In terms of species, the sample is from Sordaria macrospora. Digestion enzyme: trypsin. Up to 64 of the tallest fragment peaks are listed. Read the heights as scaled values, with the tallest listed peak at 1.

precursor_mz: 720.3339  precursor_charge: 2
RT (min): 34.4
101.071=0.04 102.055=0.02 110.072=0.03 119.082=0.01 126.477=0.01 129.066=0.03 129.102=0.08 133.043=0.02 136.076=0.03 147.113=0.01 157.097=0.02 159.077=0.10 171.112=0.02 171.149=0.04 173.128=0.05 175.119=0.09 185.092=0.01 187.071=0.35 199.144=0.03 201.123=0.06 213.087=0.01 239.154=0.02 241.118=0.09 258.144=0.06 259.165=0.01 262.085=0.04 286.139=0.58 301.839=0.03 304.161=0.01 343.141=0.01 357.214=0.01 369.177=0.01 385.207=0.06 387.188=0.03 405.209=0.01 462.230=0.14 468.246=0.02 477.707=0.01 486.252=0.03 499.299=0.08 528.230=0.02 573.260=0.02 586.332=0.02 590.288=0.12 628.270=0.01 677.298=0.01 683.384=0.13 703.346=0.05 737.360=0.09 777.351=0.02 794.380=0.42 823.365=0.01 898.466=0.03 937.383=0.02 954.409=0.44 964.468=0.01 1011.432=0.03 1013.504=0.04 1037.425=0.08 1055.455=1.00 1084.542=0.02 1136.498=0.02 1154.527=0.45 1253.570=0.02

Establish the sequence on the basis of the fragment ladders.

The 2+ precursor ion, m/z 720.3339, has neutral mass 1438.653 Da.

y series, C-terminal residue first, counted from water plus a proton (19.018):
y1 175.119: +156.101 = R
y2 304.161: +129.042 = E
y3 405.209: +101.048 = T
y4 462.230: +57.021 = G
y5 590.288: +128.058 = Q
y6 737.360: +147.072 = F
y7 794.380: +57.020 = G
y8 954.409: +160.029 = C(+57.02)
y9 1055.455: +101.046 = T
y10 1154.527: +99.072 = V
Intact peptide (MH+) less the final y ion: 285.13 = maybe E + R, or V + W; order not shown

With a proton (1.007) as the starting point, the b ladder from the N-terminus reads:
b ion 187.071: +186.064 = maybe W, or A + D, or E + G; order not shown
b ion 286.139: +99.068 = V
b ion 385.207: +99.068 = V
b ion 486.252: +101.045 = T
b ion 1136.498: +650.246 = a gap of unknown composition
Last b -> MH+ - H2O (whole peptide): 285.15 = maybe E + R, or V + W; order not shown

These singly charged ions give only part of the sequence: {186.064}VVTC(+57.02)GFQGTER.

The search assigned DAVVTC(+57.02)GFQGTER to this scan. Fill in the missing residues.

DA weighs 186.064, for the gap of 186.064.
Whole peptide: calculated 1438.651 Da, measured 1438.653.

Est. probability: 99%
Peak labels: 175.119 -> y1 +R | 304.161 -> y2 +E | 405.209 -> y3 +T | 462.230 -> y4 +G | 590.288 -> y5 +Q | 737.360 -> y6 +F | 369.177 -> y6^2+ | 794.380 -> y7 +G | 954.409 -> y8 +C(+57.02) | 477.707 -> y8^2+ | 1055.455 -> y9 +T | 528.230 -> y9^2+ | 1154.527 -> y10 +V | 187.071 -> b2 +DA | 286.139 -> b3 +V | 385.207 -> b4 +V | 486.252 -> b5 +T | 1136.498 -> b11 | 573.260 -> y5-17 | 777.351 -> y7-17 | 937.383 -> y8-17 | 468.246 -> b5-18 | 628.270 -> b6-18 | 159.077 -> a2 | 258.144 -> a3 | 357.214 -> a4 | 171.112 -> internal AV | 171.149 -> internal VV-28 | 173.128 -> internal VT-28 | 199.144 -> internal VV | 201.123 -> internal VT | 262.085 -> internal TC(+57.02) | 101.071 -> imm(Q) | 102.055 -> imm(E) | 133.043 -> imm(C(cam))